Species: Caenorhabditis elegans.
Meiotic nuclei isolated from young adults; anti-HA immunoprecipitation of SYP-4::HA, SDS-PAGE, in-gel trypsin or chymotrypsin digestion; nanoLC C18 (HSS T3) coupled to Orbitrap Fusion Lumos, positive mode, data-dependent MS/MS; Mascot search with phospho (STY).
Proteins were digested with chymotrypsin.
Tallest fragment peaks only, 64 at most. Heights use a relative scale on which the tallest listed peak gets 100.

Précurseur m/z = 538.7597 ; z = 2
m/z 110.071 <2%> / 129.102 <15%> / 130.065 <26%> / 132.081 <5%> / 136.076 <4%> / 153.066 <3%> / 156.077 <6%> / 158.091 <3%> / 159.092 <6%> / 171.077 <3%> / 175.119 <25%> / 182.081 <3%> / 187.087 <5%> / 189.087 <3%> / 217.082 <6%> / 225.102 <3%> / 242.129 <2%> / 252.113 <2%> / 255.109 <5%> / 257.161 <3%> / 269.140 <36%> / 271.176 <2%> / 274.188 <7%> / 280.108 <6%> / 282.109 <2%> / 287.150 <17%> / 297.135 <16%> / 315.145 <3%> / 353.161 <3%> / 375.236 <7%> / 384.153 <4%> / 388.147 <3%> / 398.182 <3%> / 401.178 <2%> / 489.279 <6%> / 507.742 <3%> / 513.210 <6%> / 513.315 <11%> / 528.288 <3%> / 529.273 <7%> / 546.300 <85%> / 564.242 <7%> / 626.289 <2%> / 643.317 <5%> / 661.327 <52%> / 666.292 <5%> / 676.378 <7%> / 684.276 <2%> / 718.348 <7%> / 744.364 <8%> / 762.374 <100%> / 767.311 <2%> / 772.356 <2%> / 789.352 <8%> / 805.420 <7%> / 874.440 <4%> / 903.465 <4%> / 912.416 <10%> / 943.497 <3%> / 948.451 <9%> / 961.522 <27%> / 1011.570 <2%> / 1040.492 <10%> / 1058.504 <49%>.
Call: QWTDGNTVR (0.99)
Chemical formula: C45H69N15O16
Calculated monoisotopic mass: 1075.5047 Da
Source protein: Vitellogenin-6 (vit-6, P18948)
Protein positions: 71-79
Precursor neutral mass: 1075.505 Da
Termini: one end was not made by the enzyme
Order taken from the database: none
Peaks accounted for: 175.119 y(1), 274.188 y(2), 375.236 y(3), 489.279 y(4), 546.300 y(5), 661.327 y(6), 762.374 y(7), 948.451 y(8), 315.145 b(2), 158.091 y(1)-NH3, 257.161 y(2)-NH3, 528.288 y(5)-H2O, 529.273 y(5)-NH3, 643.317 y(6)-H2O, 744.364 y(7)-H2O, 297.135 b(2)-H2O, 398.182 b(3)-H2O, 513.210 b(4)-H2O, 684.276 b(6)-H2O, 287.150 a(2), 189.087 internal TD-CO, 217.082 internal TD, 388.147 internal TDGN, 159.092 imm(W)